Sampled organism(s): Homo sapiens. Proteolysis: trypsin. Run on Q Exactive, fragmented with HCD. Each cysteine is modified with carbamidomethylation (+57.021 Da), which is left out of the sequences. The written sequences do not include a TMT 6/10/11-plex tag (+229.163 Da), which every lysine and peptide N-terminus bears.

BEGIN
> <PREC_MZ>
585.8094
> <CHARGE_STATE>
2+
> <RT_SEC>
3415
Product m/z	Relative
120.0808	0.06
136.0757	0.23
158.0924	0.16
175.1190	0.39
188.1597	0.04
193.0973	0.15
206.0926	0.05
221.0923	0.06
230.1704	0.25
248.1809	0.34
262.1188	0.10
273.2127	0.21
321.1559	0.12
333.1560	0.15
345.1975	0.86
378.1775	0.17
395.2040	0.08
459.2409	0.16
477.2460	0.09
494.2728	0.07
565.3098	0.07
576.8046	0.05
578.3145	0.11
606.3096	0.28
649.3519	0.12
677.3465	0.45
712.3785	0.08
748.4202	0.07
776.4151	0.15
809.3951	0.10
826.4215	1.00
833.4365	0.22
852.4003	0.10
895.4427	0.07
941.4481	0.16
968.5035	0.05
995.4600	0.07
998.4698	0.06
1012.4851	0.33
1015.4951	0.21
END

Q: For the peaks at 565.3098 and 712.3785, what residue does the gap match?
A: The separation is 147.0687, consistent with phenylalanine (F) at residue mass 147.0684.

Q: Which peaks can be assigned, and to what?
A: 175.1190 [y1]; 565.3098 [y4]; 712.3785 [y5]; 826.4215 [y6]; 345.1975 [b1]; 459.2409 [b2]; 606.3096 [b3]; 833.4365 [b5]; 158.0924 [y1-NH3]; 321.1559 [y2-NH3]; 809.3951 [y6-NH3]; 578.3145 [a3]; 576.8046 [prec-H2O++]; 262.1188 [internal NF]; 120.0808 [imm F]; 136.0757 [imm Y]; 230.1704 [cleaved tag]

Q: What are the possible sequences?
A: DNFINYR
Match probability: 98%